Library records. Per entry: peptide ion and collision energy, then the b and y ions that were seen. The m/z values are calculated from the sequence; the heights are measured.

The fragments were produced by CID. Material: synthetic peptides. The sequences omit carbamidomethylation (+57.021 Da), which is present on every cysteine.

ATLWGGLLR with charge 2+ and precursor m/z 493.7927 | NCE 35
173.0921:6% "b2"
175.1190:4% "y1"
258.1686:1% "y5^2"
286.1761:5% "b3"
288.2030:8% "y2"
351.2083:2% "y6^2"
401.2871:4% "y3"
407.7503:86% "y7^2"
458.2742:27% "y8^2"
458.3085:27% "y4"
472.2554:36% "b4"
515.3300:100% "y5"
529.2769:9% "b5"
586.2984:2% "b6"
699.3824:5% "b7"
701.4093:89% "y6"
812.4665:4% "b8"
814.4934:29% "y7"
915.5411:1% "y8"

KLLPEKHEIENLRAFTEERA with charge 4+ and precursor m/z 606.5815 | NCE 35
178.1388:1% "b3^2"
188.1030:1% "y3^2"
237.1584:1% "b6^3"
242.1863:2% "b2"
246.1561:2% "y2"
291.1865:1% "b5^2"
303.1481:1% "y5^2"
325.8589:1% "b8^3"
327.1700:1% "y8^3"
355.2340:11% "b6^2"
355.2704:11% "b3"
363.5536:1% "b9^3"
364.8647:1% "y9^3"
375.1987:12% "y3"
402.8790:1% "y10^3"
406.5678:3% "b10^3"
412.2009:1% "y7^2"
444.5821:1% "b11^3"
452.3231:1% "b4"
482.2768:1% "b12^3"
483.5879:1% "y12^3"
488.2847:5% "b8^2"
490.2514:2% "y8^2"
504.2412:1% "y4"
526.6021:1% "y13^3"
534.3105:1% "b13^3"
544.8268:3% "b9^2"
546.7935:4% "y9^2"
557.9896:2% "b14^3"
572.2885:70% "y14^3"
581.3657:8% "b5"
609.3481:1% "b10^2"
614.9868:11% "y15^3"
640.6949:2% "b16^3"
666.3695:1% "b11^2"
668.3362:10% "y11^2"
683.7091:12% "b17^3"
690.3519:100% "y17^3"
709.4607:11% "b6"
722.9116:4% "b12^2"
724.8782:30% "y12^2"
726.7233:5% "b18^3"
728.0466:75% "y18^3"
752.3574:1% "y6"
765.7412:68% "y19^3"
778.7570:1% "b19^3"
789.3995:39% "y13^2"
800.9621:1% "b13^2"
823.3945:2% "y7"
836.4807:1% "b14^2"
846.5196:3% "b7"
857.9290:34% "y14^2"
910.0149:1% "b15^2"
921.9765:4% "y15^2"
960.5387:2% "b16^2"
975.5622:1% "b8"
979.4955:1% "y8"
986.4978:2% "y16^2"
1025.0601:1% "b17^2"
1035.0242:10% "y17^2"
1089.5813:1% "b18^2"
1091.5662:1% "y18^2"
1206.6226:1% "y10"
1335.6652:1% "y11"
1448.7493:1% "y12"

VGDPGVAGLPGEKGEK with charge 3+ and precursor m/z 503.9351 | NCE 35
147.1128:1% "y1"
157.0972:2% "b2"
167.0921:1% "y3^2"
231.1396:1% "y4^2"
272.1241:14% "b3"
276.1554:1% "y2"
324.1716:1% "y6^2"
333.1768:1% "y3"
369.1768:1% "b4"
372.6980:5% "y7^2"
426.1983:1% "b5"
429.2400:1% "y8^2"
457.7507:3% "y9^2"
461.2718:1% "y4"
493.2693:5% "y10^2"
525.2667:2% "b6"
542.8035:2% "y11^2"
571.3142:6% "y12^2"
590.3144:1% "y5"
596.3038:1% "b7"
617.8250:1% "b14^2"
619.8406:100% "y13^2"
647.3359:1% "y6"
653.3253:3% "b8"
677.3541:35% "y14^2"
682.3463:1% "b15^2"
705.8648:48% "y15^2"
744.3887:5% "y7"
766.4094:1% "b9"
857.4727:1% "y8"
914.4942:1% "y9"
985.5313:1% "y10"
1049.5262:1% "b12"
1084.5997:1% "y11"
1141.6212:1% "y12"
1238.6740:1% "y13"

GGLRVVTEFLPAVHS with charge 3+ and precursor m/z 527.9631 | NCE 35
207.1108:1% "y4^2"
228.1343:1% "b3"
242.1555:1% "b5^2"
243.1088:2% "y2"
255.6372:15% "y5^2"
291.6897:1% "b6^2"
312.1792:4% "y6^2"
342.1772:1% "y3"
342.2136:1% "b7^2"
384.2354:1% "b4"
385.7134:3% "y7^2"
406.7349:5% "b8^2"
413.2143:2% "y4"
450.2347:1% "y8^2"
480.2691:25% "b9^2"
483.3038:1% "b5"
500.7585:7% "y9^2"
510.2671:100% "y5"
536.8111:21% "b10^2"
550.2928:1% "y10^2"
582.3722:4% "b6"
585.3375:1% "b11^2"
620.8561:1% "b12^2"
623.3511:7% "y6"
670.3903:5% "b13^2"
677.8775:1% "y12^2"
683.4199:2% "b7"
734.4196:1% "y13^2"
738.9197:2% "b14^2"
762.9303:1% "y14^2"
770.4196:5% "y7"
812.4625:6% "b8"
899.4622:1% "y8"
959.5309:12% "b9"
1000.5098:1% "y9"
1072.6150:6% "b10"

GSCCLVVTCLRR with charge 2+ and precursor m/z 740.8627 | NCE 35
305.0914:13% "b3"
331.2201:10% "y2"
402.7291:9% "y6^2"
444.3041:13% "y3"
452.2633:24% "y7^2"
465.1221:16% "b4"
508.8053:24% "y8^2"
578.2061:19% "b5"
588.8206:38% "y9^2"
604.3348:19% "y4"
653.8069:6% "b11^2"
668.8359:37% "y10^2"
677.2745:74% "b6"
705.3824:49% "y5"
776.3430:20% "b7"
804.4509:24% "y6"
877.3906:7% "b8"
903.5193:17% "y7"
1016.6033:6% "y8"
1037.4213:9% "b9"
1150.5054:6% "b10"
1176.6340:5% "y9"
1306.6064:100% "b11"
1336.6647:5% "y10"

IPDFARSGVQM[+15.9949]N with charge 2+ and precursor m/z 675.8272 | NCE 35
211.1441:1% "b2"
280.0962:8% "y2"
326.1711:6% "b3"
394.2085:1% "b7^2"
404.1925:1% "y7^2"
408.1548:6% "y3"
472.2534:1% "b9^2"
473.2395:3% "b4"
507.2232:2% "y4"
513.2453:2% "y9^2"
536.2827:7% "b10^2"
544.2766:6% "b5"
564.2446:4% "y5"
570.7587:1% "y10^2"
609.8004:26% "b11^2"
619.2852:100% "y11^2"
651.2767:7% "y6"
700.3777:10% "b6"
787.4097:4% "b7"
807.3777:10% "y7"
844.4312:3% "b8"
878.4149:11% "y8"
943.4996:20% "b9"
1025.4833:8% "y9"
1071.5582:14% "b10"
1140.5103:11% "y10"
1218.5936:1% "b11"
1237.5630:3% "y11"

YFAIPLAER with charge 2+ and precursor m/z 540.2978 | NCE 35
175.1190:1% "y1"
293.1714:1% "y5^2"
304.1616:1% "y2"
311.1390:21% "b2"
349.7134:1% "y6^2"
375.1987:1% "y3"
382.1761:21% "b3"
385.2320:1% "y7^2"
458.7662:1% "y8^2"
488.2827:1% "y4"
495.2602:50% "b4"
585.3355:100% "y5"
592.3130:1% "b5"
698.4196:13% "y6"
705.3970:1% "b6"
769.4567:54% "y7"
776.4341:1% "b7"
905.4767:1% "b8"
916.5251:1% "y8"

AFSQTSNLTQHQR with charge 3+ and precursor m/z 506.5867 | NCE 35
175.1190:1% "y1"
219.1128:8% "b2"
284.6512:1% "y4^2"
303.1775:1% "y2"
306.1448:1% "b3"
335.1750:1% "y5^2"
391.7170:1% "y6^2"
434.2034:6% "b4"
440.2365:1% "y3"
448.7385:1% "y7^2"
492.2545:5% "y8^2"
535.2511:1% "b5"
542.7783:7% "y9^2"
568.2950:1% "y4"
606.8076:7% "y10^2"
622.2831:1% "b6"
650.3237:100% "y11^2"
669.3427:1% "y5"
672.3206:2% "b12^2"
723.8578:2% "y12^2"
736.3260:1% "b7"
782.4268:1% "y6"
849.4101:1% "b8"
950.4578:1% "b9"
1078.5164:1% "b10"

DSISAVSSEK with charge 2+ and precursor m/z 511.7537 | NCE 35
147.1128:1% "y1"
203.0663:8% "b2"
275.1476:1% "y5^2"
276.1554:1% "y2"
316.1503:11% "b3"
354.1821:1% "y7^2"
363.1874:14% "y3"
403.1823:10% "b4"
410.7242:21% "y8^2"
450.2195:33% "y4"
454.2402:1% "y9^2"
474.2195:6% "b5"
549.2878:29% "y5"
573.2878:12% "b6"
620.3250:25% "y6"
660.3199:7% "b7"
707.3570:100% "y7"
747.3519:1% "b8"
820.4411:19% "y8"
876.3945:1% "b9"
907.4731:1% "y9"

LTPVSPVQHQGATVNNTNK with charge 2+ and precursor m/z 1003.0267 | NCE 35
312.1918:1% "b3"
362.2034:2% "y3"
411.2602:1% "b4"
476.2463:3% "y4"
480.2691:3% "b9^2"
498.2922:1% "b5"
523.7649:1% "y10^2"
590.2892:9% "y5"
595.3450:1% "b6"
608.3276:2% "b12^2"
656.3237:2% "y12^2"
689.3577:4% "y6"
694.4134:1% "b7"
705.8578:1% "y13^2"
708.3857:1% "b14^2"
754.3842:18% "y14^2"
765.4072:1% "b15^2"
790.4053:7% "y7"
797.9003:18% "y15^2"
822.4286:3% "b16^2"
822.4720:3% "b8"
847.4344:1% "y16^2"
861.4424:4% "y8"
872.9525:1% "b17^2"
895.9608:100% "y17^2"
918.4639:12% "y9"
929.9739:4% "b18^2"
946.4847:4% "y18^2"
959.5309:7% "b9"
1046.5225:6% "y10"
1087.5895:4% "b10"
1144.6110:1% "b11"
1183.5814:10% "y11"
1215.6481:4% "b12"
1311.6400:4% "y12"
1316.6957:2% "b13"
1410.7084:1% "y13"
1415.7642:5% "b14"
1507.7612:13% "y14"
1529.8070:2% "b15"
1594.7932:6% "y15"
1643.8500:1% "b16"
1693.8616:1% "y16"
1744.8977:1% "b17"
1790.9144:1% "y17"

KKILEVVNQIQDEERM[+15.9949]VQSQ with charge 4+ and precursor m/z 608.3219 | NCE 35
185.6443:1% "b3^2"
204.8075:1% "b5^3"
234.1084:21% "y2"
242.1863:1% "b4^2"
257.1972:1% "b2"
270.8531:1% "b7^3"
306.7076:1% "b5^2"
351.5536:1% "b9^3"
356.2418:4% "b6^2"
362.1670:5% "y3"
370.2813:1% "b3"
382.6896:1% "y6^2"
389.2483:3% "b10^3"
405.7760:13% "b7^2"
431.9345:3% "b11^3"
447.2109:1% "y7^2"
461.2354:2% "y4"
462.7975:6% "b8^2"
470.2768:1% "b12^3"
483.3653:2% "b4"
513.2910:3% "b13^3"
526.8268:10% "b9^2"
556.3052:4% "b14^3"
569.2457:4% "y9^2"
583.3688:27% "b10^2"
612.4079:2% "b5"
633.2750:4% "y10^2"
647.3981:3% "b11^2"
690.3735:20% "b17^3"
704.9116:3% "b12^2"
711.4763:8% "b6"
733.0597:5% "b18^3"
753.8463:3% "y12^2"
762.0704:100% "b19^3"
764.3719:4% "y6"
768.0618:5% "y19^3"
769.4329:7% "b13^2"
810.5447:10% "b7"
810.8677:10% "y13^2"
833.9542:2% "b14^2"
860.4020:2% "y14^2"
893.4146:1% "y7"
909.9362:1% "y15^2"
912.0047:1% "b15^2"
924.5877:1% "b8"
974.4575:1% "y16^2"
985.5224:6% "b16^2"
1022.4572:1% "y8"
1035.0566:10% "b17^2"
1052.6462:1% "b9"
1087.5415:2% "y18^2"
1099.0859:1% "b18^2"
1137.4841:1% "y9"
1142.6019:1% "b19^2"
1151.5890:1% "y19^2"
1165.7303:1% "b10"
1265.5426:1% "y10"
1293.7889:1% "b11"

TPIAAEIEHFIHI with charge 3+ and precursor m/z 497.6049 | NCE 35
199.1077:8% "b2"
269.1608:5% "y2"
312.1918:6% "b3"
333.6897:9% "y5^2"
382.2449:5% "y3"
383.2289:9% "b4"
398.2110:5% "y6^2"
454.2660:29% "b5"
454.7531:18% "y7^2"
481.7507:12% "b9^2"
519.2744:4% "y8^2"
529.3133:6% "y4"
554.7929:39% "y9^2"
555.2849:39% "b10^2"
583.3086:4% "b6"
590.3115:95% "y10^2"
611.8270:3% "b11^2"
646.8535:100% "y11^2"
666.3722:9% "y5"
680.3564:20% "b12^2"
695.3799:23% "y12^2"
696.3926:8% "b7"
795.4148:3% "y6"
825.4352:2% "b8"
908.4988:1% "y7"
962.4942:1% "b9"
1108.5786:1% "y9"
1109.5626:1% "b10"
1222.6466:1% "b11"

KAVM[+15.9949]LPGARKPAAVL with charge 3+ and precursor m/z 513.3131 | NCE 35
200.1394:1% "b2"
223.6252:1% "b4^2"
231.1703:4% "y2"
280.1673:1% "b5^2"
299.2078:1% "b3"
302.2074:1% "y3"
328.6936:2% "b6^2"
357.2044:1% "b7^2"
373.2445:1% "y4"
377.7503:1% "y7^2"
392.7229:1% "b8^2"
413.2689:1% "y8^2"
441.7796:1% "y9^2"
446.2432:7% "b4"
470.2973:67% "y5"
490.3060:3% "y10^2"
534.8210:3% "b10^2"
546.8480:3% "y11^2"
559.3272:13% "b5"
583.3474:2% "b11^2"
598.3923:1% "y6"
618.8659:13% "b12^2"
620.3657:9% "y12^2"
654.3845:23% "b13^2"
656.3800:3% "b6"
669.9000:30% "y13^2"
703.9186:21% "b14^2"
705.4185:100% "y14^2"
713.4014:4% "b7"
754.4934:1% "y7"
784.4386:1% "b8"
825.5305:1% "y8"
882.5519:1% "y9"
940.5397:1% "b9"
979.6047:3% "y10"
1092.6888:1% "y11"